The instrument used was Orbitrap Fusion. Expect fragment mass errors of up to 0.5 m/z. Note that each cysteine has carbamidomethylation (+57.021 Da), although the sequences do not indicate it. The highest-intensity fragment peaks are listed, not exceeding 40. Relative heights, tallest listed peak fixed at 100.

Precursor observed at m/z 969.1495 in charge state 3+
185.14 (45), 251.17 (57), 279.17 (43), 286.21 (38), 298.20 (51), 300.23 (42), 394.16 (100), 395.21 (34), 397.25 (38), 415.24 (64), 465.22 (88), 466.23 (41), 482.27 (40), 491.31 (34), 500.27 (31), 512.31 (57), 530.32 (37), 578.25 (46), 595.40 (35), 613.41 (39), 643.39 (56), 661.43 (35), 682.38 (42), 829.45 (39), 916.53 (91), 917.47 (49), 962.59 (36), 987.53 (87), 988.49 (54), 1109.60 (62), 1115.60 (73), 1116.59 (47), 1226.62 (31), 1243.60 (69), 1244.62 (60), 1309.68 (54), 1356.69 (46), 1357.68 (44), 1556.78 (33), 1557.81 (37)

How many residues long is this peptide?
It contains 26 residues.

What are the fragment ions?
185.14  y1
286.21  y2
415.24  y3
530.32  y4
643.39  y5
829.45  y7
916.53  y8
987.53  y9
1115.60  y10
1243.60  y11
1356.69  y12
1556.78  y14
279.17  b2
394.16  b3
465.22  b4
578.25  b5
251.17  a2
395.21  b3 isotope
917.47  y8 isotope
988.49  y9 isotope
1116.59  y10 isotope
1244.62  y11 isotope
1357.68  y12 isotope
1557.81  y14 isotope

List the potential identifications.
DYDALFPVAEDISLLQQASSVLDETR[Label:13C(6)15N(4)]
Confidence: 99%

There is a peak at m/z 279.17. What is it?
m/z 279.17 = b2; the first 2 residues (DY), charge 1+.